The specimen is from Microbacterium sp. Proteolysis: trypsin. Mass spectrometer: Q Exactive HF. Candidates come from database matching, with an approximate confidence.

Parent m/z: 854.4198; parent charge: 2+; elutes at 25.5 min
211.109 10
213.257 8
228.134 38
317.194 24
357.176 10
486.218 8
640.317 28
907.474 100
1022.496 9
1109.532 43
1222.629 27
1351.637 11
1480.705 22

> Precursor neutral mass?
(m/z − 1.00728) × 2 = 1706.825 Da.

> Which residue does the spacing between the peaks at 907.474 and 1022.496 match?
Gap: 115.022 | Match: aspartate (D) | Residue mass: 115.027

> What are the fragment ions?
317.194 is y3 +AAR, 640.317 is y6 +HAD, 907.474 is y9 +PAV, 1022.496 is y10 +D, 1109.532 is y11 +S, 1222.629 is y12 +L, 1480.705 is y14 +EE, 228.134 is b2 +VQ, 357.176 is b3 +E, 486.218 is b4 +E, 211.109 is b2-NH3

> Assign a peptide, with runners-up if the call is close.
- VQEELSDPAVHADAAR | 99%